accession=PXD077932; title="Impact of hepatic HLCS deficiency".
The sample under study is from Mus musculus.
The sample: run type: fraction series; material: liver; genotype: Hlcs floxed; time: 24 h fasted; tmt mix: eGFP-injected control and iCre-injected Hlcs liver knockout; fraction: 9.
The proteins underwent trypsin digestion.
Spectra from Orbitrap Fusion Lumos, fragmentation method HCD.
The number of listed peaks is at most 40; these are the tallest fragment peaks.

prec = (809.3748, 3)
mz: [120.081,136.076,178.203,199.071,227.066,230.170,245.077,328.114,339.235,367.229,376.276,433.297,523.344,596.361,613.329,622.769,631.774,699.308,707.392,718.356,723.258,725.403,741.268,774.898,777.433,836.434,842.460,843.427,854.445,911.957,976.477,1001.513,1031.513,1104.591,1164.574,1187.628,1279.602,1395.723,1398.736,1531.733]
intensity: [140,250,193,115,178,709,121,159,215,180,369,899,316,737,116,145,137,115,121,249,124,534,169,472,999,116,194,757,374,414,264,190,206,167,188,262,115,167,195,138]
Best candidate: EDTEEHHLRDYFEEYGK(tmt) (high)
Molecular formula: C104[13C]4H153N26[15N]O37; Intensity explained: 69%; Taxon: Mus musculus; Precursor neutral mass: 2425.103 Da; Residues whose order the peaks leave open: E1-D2, T3-E4
Peak annotations: 120.081 is imm. F; 136.076 is imm. Y; 227.066 is b2-H2O; 230.170 is whole tag; 245.077 is b2; 328.114 is b3-H2O; 376.276 is y1; 433.297 is y2; 596.361 is y3; 622.769 is b10-H2O 2+; 631.774 is b10 2+; 707.392 is y4-H2O; 718.356 is y9 2+; 723.258 is b6-H2O; 725.403 is y4; 741.268 is b6; 774.898 is y10 2+; 836.434 is y5-H2O; 843.427 is y11 2+; 854.445 is y5; 911.957 is y12 2+; 976.477 is y13 2+; 1001.513 is y6; 1164.574 is y7; 1279.602 is y8